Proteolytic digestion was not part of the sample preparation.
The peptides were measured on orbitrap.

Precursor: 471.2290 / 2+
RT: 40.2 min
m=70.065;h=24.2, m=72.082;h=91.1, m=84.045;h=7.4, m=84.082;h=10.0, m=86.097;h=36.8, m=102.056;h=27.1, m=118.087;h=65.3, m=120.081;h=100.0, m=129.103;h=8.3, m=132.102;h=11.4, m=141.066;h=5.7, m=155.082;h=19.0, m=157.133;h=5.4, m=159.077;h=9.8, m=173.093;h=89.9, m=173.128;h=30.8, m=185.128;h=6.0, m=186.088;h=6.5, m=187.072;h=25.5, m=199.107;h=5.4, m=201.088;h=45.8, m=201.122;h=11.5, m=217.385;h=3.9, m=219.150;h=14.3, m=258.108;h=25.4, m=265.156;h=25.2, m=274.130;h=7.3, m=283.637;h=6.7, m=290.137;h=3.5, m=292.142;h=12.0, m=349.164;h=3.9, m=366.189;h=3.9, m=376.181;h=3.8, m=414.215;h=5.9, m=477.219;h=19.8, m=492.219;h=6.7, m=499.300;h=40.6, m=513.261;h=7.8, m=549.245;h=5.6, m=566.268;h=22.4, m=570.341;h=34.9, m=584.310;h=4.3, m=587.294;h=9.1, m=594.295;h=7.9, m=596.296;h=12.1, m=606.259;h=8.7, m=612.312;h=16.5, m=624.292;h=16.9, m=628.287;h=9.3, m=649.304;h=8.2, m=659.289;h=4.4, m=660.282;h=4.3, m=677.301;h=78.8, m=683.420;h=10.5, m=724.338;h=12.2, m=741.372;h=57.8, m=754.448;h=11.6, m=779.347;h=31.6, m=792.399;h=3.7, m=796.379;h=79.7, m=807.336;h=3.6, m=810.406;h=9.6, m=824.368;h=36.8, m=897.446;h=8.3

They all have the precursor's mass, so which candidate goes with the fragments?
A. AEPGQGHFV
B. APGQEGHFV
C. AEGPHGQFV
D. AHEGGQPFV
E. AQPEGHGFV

Answer: C, AEGPHGQFV. A count of matched b and y ions gives 7 for A, 4 for B, 10 for C, 4 for D and 4 for E.

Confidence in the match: almost certain
Annotated peaks:
70.065	P immonium
72.082	V immonium
84.045	E-H2O immonium
102.056	E immonium
118.087	y1
120.081	F immonium
155.082	int. GP
159.077	int. EG-CO
173.093	a2
186.088	int. GQ
187.072	int. EG
201.088	b2
258.108	b3
265.156	y2
292.142	int. GPH
349.164	int. GPHG
376.181	y3-NH3
492.219	b5
549.245	b6
587.294	y5
649.304	a7
659.289	b7-H2O
660.282	b7-NH3
677.301	b7
724.338	y7-NH3
741.372	y7
796.379	a8
807.336	b8-NH3
824.368	b8